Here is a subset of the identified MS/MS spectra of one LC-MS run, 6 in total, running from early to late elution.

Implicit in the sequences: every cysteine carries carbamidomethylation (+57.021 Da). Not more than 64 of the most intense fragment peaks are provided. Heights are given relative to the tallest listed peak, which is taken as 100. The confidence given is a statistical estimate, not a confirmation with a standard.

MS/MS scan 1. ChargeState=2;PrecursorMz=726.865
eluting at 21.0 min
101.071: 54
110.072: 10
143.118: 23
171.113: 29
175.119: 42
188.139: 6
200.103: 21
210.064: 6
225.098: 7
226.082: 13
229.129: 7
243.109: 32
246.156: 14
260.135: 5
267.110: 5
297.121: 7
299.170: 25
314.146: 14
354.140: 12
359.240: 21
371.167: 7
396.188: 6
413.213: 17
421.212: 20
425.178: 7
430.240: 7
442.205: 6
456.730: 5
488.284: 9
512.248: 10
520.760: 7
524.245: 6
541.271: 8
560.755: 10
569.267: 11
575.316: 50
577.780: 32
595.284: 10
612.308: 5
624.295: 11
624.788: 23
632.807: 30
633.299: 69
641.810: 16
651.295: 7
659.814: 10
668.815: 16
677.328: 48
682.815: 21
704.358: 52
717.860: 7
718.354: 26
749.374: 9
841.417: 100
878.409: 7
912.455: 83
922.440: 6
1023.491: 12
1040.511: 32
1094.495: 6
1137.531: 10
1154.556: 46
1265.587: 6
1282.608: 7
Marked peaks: 175.119: y1 +R, 246.156: y2 +A, 359.240: y3 +L, 488.284: y4 +E, 575.316: y5 +S, 704.358: y6 +E, 841.417: y7 +H, 421.212: y7²⁺, 912.455: y8 +A, 456.730: y8²⁺, 1040.511: y9 +Q, 520.760: y9²⁺, 1154.556: y10 +N, 577.780: y10²⁺, 1282.608: y11 +Q, 641.810: y11²⁺, 677.328: y12²⁺ +A, 171.113: b2 +VA, 299.170: b3 +Q, 413.213: b4 +N, 541.271: b5 +Q, 612.308: b6 +A, 749.374: b7 +H, 878.409: b8 +E, 1094.495: b10 +SE, 229.129: y2-NH3, 1023.491: y9-NH3, 512.248: y9-NH3²⁺, 1137.531: y10-NH3, 569.267: y10-NH3²⁺, 1265.587: y11-NH3, 632.807: y11-H2O²⁺, 633.299: y11-NH3²⁺, 668.815: y12-NH3²⁺, 396.188: b4-NH3, 524.245: b5-NH3, 595.284: b6-NH3, 143.118: a2, 717.860: prec-H2O²⁺, 718.354: prec-NH3²⁺, 200.103: internal-AQ, 243.109: internal-QN, 267.110: internal-HE, 314.146: internal-AQN, 354.140: internal-HES, 371.167: internal-QNQ, 425.178: internal-AHES, 442.205: internal-AQNQ, 101.071: immonium Q, 110.072: immonium H
Putative peptide: VAQNQAHESELAR, confident, 99%
Mods: none | Matched intensity: 89% | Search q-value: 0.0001 | Protein match: Ribosome-binding protein 1 (tcc-1, Q9GRZ9)

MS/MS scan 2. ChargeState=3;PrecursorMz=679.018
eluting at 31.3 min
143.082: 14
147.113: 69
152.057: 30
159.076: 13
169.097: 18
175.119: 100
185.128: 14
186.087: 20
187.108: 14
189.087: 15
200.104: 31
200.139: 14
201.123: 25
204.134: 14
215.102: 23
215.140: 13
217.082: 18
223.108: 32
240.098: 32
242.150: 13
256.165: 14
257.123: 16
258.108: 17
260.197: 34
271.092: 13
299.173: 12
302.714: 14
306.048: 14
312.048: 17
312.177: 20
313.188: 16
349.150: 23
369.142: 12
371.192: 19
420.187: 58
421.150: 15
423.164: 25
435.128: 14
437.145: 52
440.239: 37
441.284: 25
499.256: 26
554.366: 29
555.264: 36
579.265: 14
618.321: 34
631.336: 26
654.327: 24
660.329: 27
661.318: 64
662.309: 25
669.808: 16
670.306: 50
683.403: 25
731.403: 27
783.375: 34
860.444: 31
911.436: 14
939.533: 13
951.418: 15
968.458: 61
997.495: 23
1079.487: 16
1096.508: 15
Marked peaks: 175.119: y1 +R, 312.177: y2 +H, 440.239: y3 +Q, 555.264: y4 +D, 654.327: y5 +V, 783.375: y6 +E, 911.436: y7 +Q, 968.458: y8 +G, 1096.508: y9 +Q, 200.139: b2 +KA, 441.284: b4 +QI, 554.366: b5 +I, 683.403: b6 +E, 939.533: b8 +QQ, 951.418: y8-NH3, 1079.487: y9-NH3, 618.321: b11-NH3²⁺, 313.188: internal-AQI, 371.192: internal-IEQ
Putative peptide: KAQIIEQQQGQEVDQHR, confident, 99%
Mods: none | Matched intensity: 33% | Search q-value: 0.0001 | Protein match: TAil-Anchored Protein (taap-1, Q21525)

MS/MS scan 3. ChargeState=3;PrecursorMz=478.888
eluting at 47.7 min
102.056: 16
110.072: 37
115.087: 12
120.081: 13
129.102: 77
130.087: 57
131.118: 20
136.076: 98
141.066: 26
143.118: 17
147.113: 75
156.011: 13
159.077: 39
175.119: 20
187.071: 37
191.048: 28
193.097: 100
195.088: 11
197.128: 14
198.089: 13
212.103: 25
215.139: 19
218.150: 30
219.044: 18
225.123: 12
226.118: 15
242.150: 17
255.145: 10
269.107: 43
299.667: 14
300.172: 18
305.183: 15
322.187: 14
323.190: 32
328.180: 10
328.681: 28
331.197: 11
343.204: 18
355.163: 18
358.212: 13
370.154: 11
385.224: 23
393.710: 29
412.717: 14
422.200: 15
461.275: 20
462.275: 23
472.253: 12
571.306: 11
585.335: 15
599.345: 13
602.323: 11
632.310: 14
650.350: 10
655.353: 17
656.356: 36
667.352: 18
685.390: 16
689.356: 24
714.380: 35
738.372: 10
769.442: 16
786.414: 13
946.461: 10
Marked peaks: 147.113: y1 +K, 218.150: y2 +A, 685.390: y6, 946.461: y8 +TC, 129.102: y1-H2O, 130.087: y1-NH3, 571.306: y5-NH3, 193.097: a2, 355.163: internal-PQE, 370.154: internal-MHT, 102.056: immonium E, 110.072: immonium H, 136.076: immonium Y
Putative peptide: GYMHTCPQELAK, probable, 90%
Mods: only the fixed ones | Matched intensity: 37% | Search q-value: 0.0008 | Protein match: Mitochondrial cytochrome c oxidase subunit VIc/VIIs domain-containing protein (cox-6c, O76367)

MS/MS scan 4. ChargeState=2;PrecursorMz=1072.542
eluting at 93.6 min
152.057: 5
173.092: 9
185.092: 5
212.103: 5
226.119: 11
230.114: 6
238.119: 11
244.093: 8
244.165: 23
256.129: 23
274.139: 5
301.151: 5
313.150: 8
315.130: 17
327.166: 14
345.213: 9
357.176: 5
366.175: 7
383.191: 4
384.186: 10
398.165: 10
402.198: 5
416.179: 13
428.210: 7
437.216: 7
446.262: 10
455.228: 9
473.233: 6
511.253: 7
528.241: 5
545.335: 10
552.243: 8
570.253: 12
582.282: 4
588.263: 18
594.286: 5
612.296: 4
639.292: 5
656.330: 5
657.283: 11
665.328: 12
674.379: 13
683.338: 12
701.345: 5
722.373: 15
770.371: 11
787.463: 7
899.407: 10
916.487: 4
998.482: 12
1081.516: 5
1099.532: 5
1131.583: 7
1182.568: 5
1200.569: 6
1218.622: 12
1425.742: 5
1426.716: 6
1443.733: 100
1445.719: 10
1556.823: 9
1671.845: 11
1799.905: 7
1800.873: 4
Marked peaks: 244.165: y2 +PK, 345.213: y3 +T, 446.262: y4 +T, 545.335: y5 +V, 674.379: y6 +E, 787.463: y7 +I, 916.487: y8 +E, 1131.583: y10 +SQ, 1218.622: y11 +S, 1443.733: y13 +PQ, 722.373: y13²⁺, 1556.823: y14 +L, 1671.845: y15 +D, 1799.905: y17 +GA, 173.092: b2 +AT, 274.139: b3 +T, 402.198: b5 +AG, 473.233: b6 +A, 588.263: b7 +D, 701.345: b8 +L, 665.328: y12-NH3²⁺, 1425.742: y13-H2O, 1426.716: y13-NH3, 256.129: b3-H2O, 327.166: b4-H2O, 384.186: b5-H2O, 455.228: b6-H2O, 570.253: b7-H2O, 683.338: b8-H2O, 212.103: internal-TAG-H2O, 226.119: internal-PQ, 230.114: internal-TAG, 244.093: internal-GAD, 301.151: internal-TAGA, 313.150: internal-PQS, 315.130: internal-AGAD, 357.176: internal-GADL, 528.241: internal-PQSSQ, 657.283: internal-PQSSQE
Putative peptide: ATTAGADLPQSSQEIEVTTPK, confident, 99%
Mods: none | Matched intensity: 73% | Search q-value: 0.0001 | Protein match: Mitochondrial Ribosomal Protein, Small (mrps-30, O61818)

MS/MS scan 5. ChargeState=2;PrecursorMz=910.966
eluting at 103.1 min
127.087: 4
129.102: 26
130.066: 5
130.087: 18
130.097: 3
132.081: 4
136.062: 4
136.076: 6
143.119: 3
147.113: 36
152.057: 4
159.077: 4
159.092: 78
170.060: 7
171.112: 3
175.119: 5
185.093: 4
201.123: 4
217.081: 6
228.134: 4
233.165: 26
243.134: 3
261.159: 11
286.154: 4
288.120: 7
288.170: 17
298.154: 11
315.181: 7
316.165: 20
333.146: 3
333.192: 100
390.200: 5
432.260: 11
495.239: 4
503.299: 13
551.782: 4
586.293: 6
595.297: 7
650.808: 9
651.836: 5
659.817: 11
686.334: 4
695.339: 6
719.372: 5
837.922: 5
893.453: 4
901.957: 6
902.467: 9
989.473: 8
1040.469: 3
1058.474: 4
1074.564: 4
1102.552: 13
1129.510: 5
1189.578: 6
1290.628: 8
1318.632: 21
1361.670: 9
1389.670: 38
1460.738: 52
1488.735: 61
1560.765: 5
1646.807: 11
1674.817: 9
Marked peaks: 147.113: y1 +K, 333.192: y2 +W, 432.260: y3 +V, 503.299: y4 +A, 719.372: y6 +SE, 651.836: y11²⁺, 1560.765: y13 +EE, 261.159: b2 +FI, 390.200: b3 +E, 989.473: b8, 495.239: b8²⁺, 1102.552: b9 +L, 551.782: b9²⁺, 1189.578: b10 +S, 595.297: b10²⁺, 1318.632: b11 +E, 659.817: b11²⁺, 1389.670: b12 +A, 695.339: b12²⁺, 1488.735: b13 +V, 1674.817: b14 +W, 837.922: b14²⁺, 129.102: y1-H2O, 130.087: y1-NH3, 315.181: y2-H2O, 316.165: y2-NH3, 586.293: b10-H2O²⁺, 650.808: b11-H2O²⁺, 686.334: b12-H2O²⁺, 233.165: a2, 1074.564: a9, 1290.628: a11, 1361.670: a12, 1460.738: a13, 901.957: prec-H2O²⁺, 143.119: internal-AV-CO, 171.112: internal-AV, 201.123: internal-LS, 217.081: internal-SE, 243.134: internal-IE, 286.154: internal-VW, 288.120: internal-SEA, 159.092: immonium W, 902.467: prec-H2O²⁺ 13C
Putative peptide: FIEENREALSEAVWK, confident, 99%
Mods: none | Matched intensity: 86% | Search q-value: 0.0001 | Protein match: Aldehyde dehydrogenase (alh-4, A0A486WWU7)

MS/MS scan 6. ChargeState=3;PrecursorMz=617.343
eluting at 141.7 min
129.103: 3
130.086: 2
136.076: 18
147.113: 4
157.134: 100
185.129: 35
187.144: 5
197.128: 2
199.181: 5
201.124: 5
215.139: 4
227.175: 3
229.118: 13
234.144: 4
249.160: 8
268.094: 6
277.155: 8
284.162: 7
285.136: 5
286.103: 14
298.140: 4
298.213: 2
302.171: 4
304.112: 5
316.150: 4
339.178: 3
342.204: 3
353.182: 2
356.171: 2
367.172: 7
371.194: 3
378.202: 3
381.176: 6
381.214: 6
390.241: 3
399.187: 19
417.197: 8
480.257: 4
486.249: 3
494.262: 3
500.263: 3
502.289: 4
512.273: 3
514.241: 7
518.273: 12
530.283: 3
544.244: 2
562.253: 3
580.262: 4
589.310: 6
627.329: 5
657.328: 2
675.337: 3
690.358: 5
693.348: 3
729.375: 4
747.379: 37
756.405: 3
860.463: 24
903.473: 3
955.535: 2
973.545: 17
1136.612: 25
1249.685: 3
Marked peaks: 147.113: y1 +K, 234.144: y2 +S, 381.214: y3 +F, 518.273: y4 +H, 589.310: y5 +A, 690.358: y6 +T, 747.379: y7 +G, 860.463: y8 +I, 973.545: y9 +L, 1136.612: y10 +Y, 1249.685: y11 +I, 185.129: b2 +AI, 298.213: b3 +L, 129.103: y1-H2O, 130.086: y1-NH3, 500.263: y4-H2O, 729.375: y7-H2O, 955.535: y9-H2O, 157.134: a2, 187.144: internal-TI-CO, 197.128: internal-TI-H2O, 199.181: internal-IL-CO, 201.124: internal-LD-CO, 215.139: internal-TI, 227.175: internal-IL, 229.118: internal-LD, 249.160: internal-IY-CO, 277.155: internal-IY, 284.162: internal-STI-H2O, 285.136: internal-HF, 286.103: internal-DST-H2O, 298.140: internal-LDS-H2O, 302.171: internal-STI, 304.112: internal-DST, 316.150: internal-LDS, 342.204: internal-ILD, 356.171: internal-AHF, 367.172: internal-GTAH, 378.202: internal-TIY, 390.241: internal-IYL, 417.197: internal-LDST, 136.076: immonium Y
Putative peptide: AILDSTIYLIGTAHFSK, confident, 99%
Mods: none | Matched intensity: 82% | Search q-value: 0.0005 | Protein match: TraB domain-containing protein (CELE_F38A5.2, H2KZA2)

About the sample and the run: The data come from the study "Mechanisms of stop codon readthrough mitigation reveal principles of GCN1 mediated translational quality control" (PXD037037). The study covers Caenorhabditis elegans and Homo sapiens. The digesting enzyme was trypsin. Which instrument and fragmentation? Q Exactive HF and HCD.